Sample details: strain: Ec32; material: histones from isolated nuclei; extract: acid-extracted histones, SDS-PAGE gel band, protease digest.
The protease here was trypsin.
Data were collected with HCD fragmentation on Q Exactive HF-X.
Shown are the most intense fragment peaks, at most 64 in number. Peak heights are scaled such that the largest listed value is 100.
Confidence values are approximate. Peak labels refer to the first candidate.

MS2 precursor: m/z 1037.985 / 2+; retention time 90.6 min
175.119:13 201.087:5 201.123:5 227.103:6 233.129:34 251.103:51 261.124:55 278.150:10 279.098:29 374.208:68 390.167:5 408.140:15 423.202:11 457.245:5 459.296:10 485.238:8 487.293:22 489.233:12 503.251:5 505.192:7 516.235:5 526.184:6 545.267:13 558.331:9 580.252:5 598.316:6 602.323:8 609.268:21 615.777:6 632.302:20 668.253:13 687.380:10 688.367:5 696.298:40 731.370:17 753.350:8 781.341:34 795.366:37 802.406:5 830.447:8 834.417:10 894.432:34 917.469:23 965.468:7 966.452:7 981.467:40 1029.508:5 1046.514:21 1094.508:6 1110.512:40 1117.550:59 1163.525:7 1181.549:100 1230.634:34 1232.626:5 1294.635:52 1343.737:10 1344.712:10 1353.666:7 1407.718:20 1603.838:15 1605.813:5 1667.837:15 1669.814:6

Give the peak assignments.
175.119: y_1 +R | 423.202: y_3 +TM(ox) | 609.268: y_5 +GE | 696.298: y_6 +S | 795.366: y_7 +V | 981.467: y_9 +SV | 1110.512: y_10 +E | 1294.635: y_12 +IA | 1407.718: y_13 +L | 1667.837: y_15 +PY | 834.417: y_15++ | 279.098: b_2 +DY | 408.140: b_3 +E | 505.192: b_4 +P | 668.253: b_5 +Y | 781.341: b_6 +L | 894.432: b_7 +I | 965.468: b_8 +A | 1094.508: b_9 +E | 1181.549: b_10 +S | 545.267: y_5-CH4SO | 632.302: y_6-CH4SO | 731.370: y_7-CH4SO | 917.469: y_9-CH4SO | 1046.514: y_10-CH4SO | 1117.550: y_11-CH4SO | 1230.634: y_12-CH4SO | 1603.838: y_15-CH4SO | 1163.525: b_10-H2O | 251.103: a_2 | 753.350: a_6 | 201.087: int(AE) | 227.103: int(EP) | 233.129: int(PY-CO) | 261.124: int(PY) | 374.208: int(PYL) | 390.167: int(YEP) | 487.293: int(PYLI) | 503.251: int(EPYL) | 558.331: int(PYLIA)

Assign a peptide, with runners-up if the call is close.
1) DYEPYLIAESVVSGETM(ox)R (confidence 0.99)

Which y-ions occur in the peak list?
y1, y3, y5, y6, y7, y9, y10, y12, y13 and y15.

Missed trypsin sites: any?
Zero.

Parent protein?
SOUL heme-binding protein (Esi_0003_0023, D7FVU1), residues 62 to 79.